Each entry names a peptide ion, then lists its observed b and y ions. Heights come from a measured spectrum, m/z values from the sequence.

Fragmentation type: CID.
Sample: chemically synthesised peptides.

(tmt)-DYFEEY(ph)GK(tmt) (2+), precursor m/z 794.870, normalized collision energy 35
	1244.544	100 [y7]
	345.197	77 [b1]
	1081.480	76 [y6]
	655.329	70 [b3]
	508.260	62 [b2]
	784.371	59 [b4]
	913.414	50 [b5]
	676.327	43 [y3]
	433.297	20 [y2]
	1156.444	20 [b6]
	1213.465	14 [b7]
	376.276	13 [y1]
	805.369	7 [y4]
	934.412	2 [y5]

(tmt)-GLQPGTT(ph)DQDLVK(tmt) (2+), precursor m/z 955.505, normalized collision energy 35
	528.334	100 [b3]
	946.541	100 [y6]
	376.276	68 [y1]
	831.514	63 [y5]
	1382.677	63 [y10]
	588.428	60 [y3]
	1079.497	35 [b8]
	783.456	29 [b6]
	1285.624	29 [y9]
	400.276	26 [b2]
	1322.583	24 [b10]
	1534.735	22 [b12]
	473.774	17 [y6++]
	703.455	14 [y4]
	475.344	13 [y2]
	691.842	11 [y10++]
	1435.667	11 [b11]
	614.805	10 [y8++]
	1207.556	10 [b9]
	625.387	9 [b4]
	812.413	9 [y12++]
	755.871	8 [y11++]
	964.470	8 [b7]
	682.409	6 [b5]
	1127.555	5 [y7]
	287.192	4 [b1]
	564.281	4 [y7++]
	643.316	3 [y9++]
	1228.602	2 [y8]
	1623.819	1 [y12]

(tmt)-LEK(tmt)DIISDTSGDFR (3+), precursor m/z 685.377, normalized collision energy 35
	866.972	100 [b12++]
	322.187	46 [y2]
	472.297	37 [b2]
	529.337	8 [b5++]
	585.879	8 [b6++]
	686.908	7 [b8++]
	1110.543	6 [y10]
	940.506	5 [b13++]
	737.432	4 [b9++]
	884.374	4 [y8]
	415.281	2 [b3++]
	437.214	2 [y3]
	629.395	2 [b7++]
	780.948	2 [b10++]
	791.917	2 [y12++]
	809.459	2 [b11++]
	944.582	2 [b4]
	997.458	2 [y9]
	343.254	1 [b1]

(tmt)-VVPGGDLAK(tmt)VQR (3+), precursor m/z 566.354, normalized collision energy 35
	472.316	100 [y6++]
	754.430	34 [b6]
	635.377	23 [y10++]
	761.971	19 [b11++]
	428.307	18 [b2]
	684.912	18 [y11++]
	648.408	12 [b9++]
	329.239	11 [b1]
	697.942	8 [b10++]
	175.119	2 [y1]
	586.851	2 [y9++]
	402.246	1 [y3]
	415.774	1 [y5++]
	558.340	1 [y8++]
	867.514	1 [b7]
	1269.748	1 [y10]

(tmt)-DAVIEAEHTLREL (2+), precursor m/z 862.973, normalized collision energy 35
	768.436	100 [y6]
	797.425	96 [b12++]
	957.509	77 [b7]
	515.303	74 [b3]
	968.516	72 [y8]
	757.429	70 [b5]
	1210.643	67 [y10]
	732.904	59 [b11++]
	345.197	55 [b1]
	1097.559	51 [y9]
	416.234	46 [b2]
	1380.748	45 [y12]
	628.387	41 [b4]
	828.466	35 [b6]
	1309.711	25 [y11]
	631.377	22 [y5]
	598.311	18 [b9++]
	1094.568	17 [b8]
	897.479	16 [y7]
	417.246	12 [y3]
	655.359	11 [y11++]
	530.330	9 [y4]
	547.788	7 [b8++]
	654.854	7 [b10++]
	690.878	6 [y12++]
	1195.616	5 [b9]
	1308.700	5 [b10]
	605.825	2 [y10++]
	549.283	1 [y9++]

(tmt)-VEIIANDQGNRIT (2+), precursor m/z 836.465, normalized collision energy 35
	984.556	100 [b7]
	720.394	74 [b11++]
	688.374	71 [y6]
	776.936	47 [b12++]
	458.281	33 [b2]
	684.449	31 [b4]
	571.365	30 [b3]
	988.481	24 [y9]
	803.401	23 [y7]
	1101.565	23 [y10]
	755.486	20 [b5]
	1343.691	16 [y12]
	1214.649	15 [y11]
	917.444	10 [y8]
	329.239	9 [b1]
	672.349	9 [y12++]
	869.529	9 [b6]
	1112.615	6 [b8]
	459.225	4 [y8++]
	560.315	4 [y5]
	1169.636	3 [b9]
	1283.679	3 [b10]